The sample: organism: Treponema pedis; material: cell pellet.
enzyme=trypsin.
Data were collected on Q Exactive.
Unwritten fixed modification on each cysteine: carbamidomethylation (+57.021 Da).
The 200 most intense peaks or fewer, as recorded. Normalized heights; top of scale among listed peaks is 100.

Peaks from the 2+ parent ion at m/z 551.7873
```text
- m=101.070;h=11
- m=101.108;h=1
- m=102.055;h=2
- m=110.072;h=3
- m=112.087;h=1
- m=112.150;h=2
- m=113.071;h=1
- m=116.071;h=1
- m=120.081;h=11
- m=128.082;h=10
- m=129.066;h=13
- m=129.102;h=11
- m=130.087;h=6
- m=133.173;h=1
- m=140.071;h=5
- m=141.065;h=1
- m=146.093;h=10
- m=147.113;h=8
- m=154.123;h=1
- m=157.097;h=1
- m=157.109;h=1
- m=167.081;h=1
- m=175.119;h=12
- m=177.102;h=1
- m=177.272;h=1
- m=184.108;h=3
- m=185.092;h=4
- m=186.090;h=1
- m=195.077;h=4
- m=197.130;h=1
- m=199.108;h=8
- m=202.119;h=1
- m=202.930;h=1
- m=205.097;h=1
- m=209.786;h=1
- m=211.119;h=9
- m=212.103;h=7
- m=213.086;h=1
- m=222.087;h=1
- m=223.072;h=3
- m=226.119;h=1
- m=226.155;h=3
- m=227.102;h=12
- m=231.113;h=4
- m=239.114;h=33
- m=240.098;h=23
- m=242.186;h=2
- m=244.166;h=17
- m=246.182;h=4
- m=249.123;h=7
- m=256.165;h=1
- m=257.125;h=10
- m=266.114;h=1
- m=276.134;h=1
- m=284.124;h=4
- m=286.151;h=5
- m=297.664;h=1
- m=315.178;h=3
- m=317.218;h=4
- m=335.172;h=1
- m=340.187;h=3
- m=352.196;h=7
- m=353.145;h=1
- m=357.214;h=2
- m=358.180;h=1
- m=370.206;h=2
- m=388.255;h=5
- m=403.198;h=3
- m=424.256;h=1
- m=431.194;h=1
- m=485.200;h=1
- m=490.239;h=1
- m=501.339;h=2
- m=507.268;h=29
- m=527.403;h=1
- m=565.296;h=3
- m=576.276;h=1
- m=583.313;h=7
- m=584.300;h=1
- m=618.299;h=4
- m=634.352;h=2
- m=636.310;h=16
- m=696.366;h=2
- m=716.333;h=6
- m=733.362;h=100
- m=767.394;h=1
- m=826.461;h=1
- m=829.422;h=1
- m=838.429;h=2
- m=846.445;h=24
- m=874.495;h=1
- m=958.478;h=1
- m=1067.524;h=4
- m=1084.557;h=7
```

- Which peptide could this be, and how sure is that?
  QQLPEGFQR [99%]

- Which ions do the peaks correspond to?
  101.070 = a1 | 102.055 = imm(E) | 112.087 = imm(R-NH3) | 120.081 = imm(F) | 157.109 = y1-H2O | 175.119 = y1 | 177.102 = GF-CO internal | 199.108 = PE-CO internal | 205.097 = GF internal | 227.102 = PE internal | 239.114 = b2-H2O | 240.098 = b2-NH3 | 257.125 = b2 | 266.114 = PEG-H2O internal | 276.134 = FQ internal | 284.124 = PEG internal | 286.151 = y2-NH3 | 340.187 = LPE internal | 352.196 = b3-H2O | 358.180 = y6-H2O(2+) | 370.206 = b3 | 431.194 = PEGF internal | 490.239 = y4-NH3 | 507.268 = y4 | 618.299 = y5-H2O | 636.310 = y5 | 716.333 = y6-NH3 | 733.362 = y6 | 829.422 = y7-NH3 | 846.445 = y7